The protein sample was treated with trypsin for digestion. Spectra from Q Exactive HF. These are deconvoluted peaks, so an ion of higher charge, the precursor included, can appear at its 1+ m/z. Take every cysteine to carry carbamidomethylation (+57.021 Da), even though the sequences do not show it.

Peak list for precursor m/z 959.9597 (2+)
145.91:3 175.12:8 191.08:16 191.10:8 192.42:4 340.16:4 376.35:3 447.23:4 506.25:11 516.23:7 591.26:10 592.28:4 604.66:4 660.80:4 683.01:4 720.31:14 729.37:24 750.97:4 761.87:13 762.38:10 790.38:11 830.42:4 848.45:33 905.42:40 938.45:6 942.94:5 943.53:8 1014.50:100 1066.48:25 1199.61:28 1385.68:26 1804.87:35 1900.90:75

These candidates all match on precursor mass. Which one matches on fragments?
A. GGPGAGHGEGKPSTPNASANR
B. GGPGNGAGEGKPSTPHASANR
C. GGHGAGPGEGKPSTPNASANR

Option A. b and y ions that find a matching peak: 14 for A, 4 for B and 11 for C.

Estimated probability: 99%
Annotated peaks:
175.12: y_1
447.23: y_4
729.37: y_7
830.42: y_8
1014.50: y_10
1199.61: y_12
1385.68: y_14
761.87: y_15++
790.38: y_16++
1804.87: y_19
340.16: b_5
591.26: b_8
720.31: b_9
905.42: b_11
516.23: b_7-H2O